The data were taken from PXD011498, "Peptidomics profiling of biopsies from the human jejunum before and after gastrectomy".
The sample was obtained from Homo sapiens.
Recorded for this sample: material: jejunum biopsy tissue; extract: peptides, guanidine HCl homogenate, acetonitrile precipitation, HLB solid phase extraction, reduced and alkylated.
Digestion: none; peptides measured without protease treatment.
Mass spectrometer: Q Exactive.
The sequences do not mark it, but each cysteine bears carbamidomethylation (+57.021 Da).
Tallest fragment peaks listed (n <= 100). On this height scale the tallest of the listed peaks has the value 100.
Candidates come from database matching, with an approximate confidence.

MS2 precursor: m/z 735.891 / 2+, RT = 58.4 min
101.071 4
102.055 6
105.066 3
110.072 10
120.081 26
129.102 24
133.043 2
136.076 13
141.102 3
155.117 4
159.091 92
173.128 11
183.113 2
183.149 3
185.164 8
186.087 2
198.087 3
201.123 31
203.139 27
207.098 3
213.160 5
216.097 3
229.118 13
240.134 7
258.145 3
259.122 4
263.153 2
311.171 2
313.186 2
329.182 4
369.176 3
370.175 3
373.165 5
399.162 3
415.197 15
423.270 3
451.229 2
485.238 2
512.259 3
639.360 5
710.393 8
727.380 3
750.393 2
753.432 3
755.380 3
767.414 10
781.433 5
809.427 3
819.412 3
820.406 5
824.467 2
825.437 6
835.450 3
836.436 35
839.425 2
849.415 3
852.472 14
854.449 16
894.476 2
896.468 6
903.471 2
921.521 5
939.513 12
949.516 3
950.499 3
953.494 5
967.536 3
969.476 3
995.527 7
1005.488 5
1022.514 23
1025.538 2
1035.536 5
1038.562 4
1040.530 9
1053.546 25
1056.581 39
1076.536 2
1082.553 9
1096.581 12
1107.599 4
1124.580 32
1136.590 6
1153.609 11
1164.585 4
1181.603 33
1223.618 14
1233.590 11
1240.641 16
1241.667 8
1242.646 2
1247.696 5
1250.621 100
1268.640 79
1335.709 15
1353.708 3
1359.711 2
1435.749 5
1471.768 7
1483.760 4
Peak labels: 203.139 is y2 +IA; 1056.581 is y11; 1242.646 is y12 +W; 229.118 is b2 +DL; 415.197 is b3 +W; 781.433 is b6 +PRI; 852.472 is b7 +A; 939.513 is b8 +S; 1053.546 is b9 +N; 1124.580 is b10 +A; 1181.603 is b11 +G; 1268.640 is b12 +S; 329.182 is y4-18; 1038.562 is y11-18; 835.450 is b7-17; 1035.536 is b9-18; 1164.585 is b11-17; 1250.621 is b12-18; 201.123 is a2; 1096.581 is a10; 1153.609 is a11; 1240.641 is a12; 727.380 is parent-17^2; 186.087 is internal NA; 198.087 is internal AGS-18; 216.097 is internal AGS; 240.134 is internal GSI-18; 258.145 is internal GSI; 639.360 is internal PRIASN; 159.091 is immonium W
Peptide call: DLWPRIASNAGSIA 99%
PTMs: none
Formula: C65H103N19O20
Theoretical neutral mass: 1469.7627 Da
Backbone bonds with an ion: 9 of 13
Protein match: Large ribosomal subunit protein uL14 (RPL23, P62829)
Organism: Homo sapiens
Precursor neutral mass: 1469.767 Da
Residues whose order the peaks leave open: D1-L2, P4-I6, I13-A14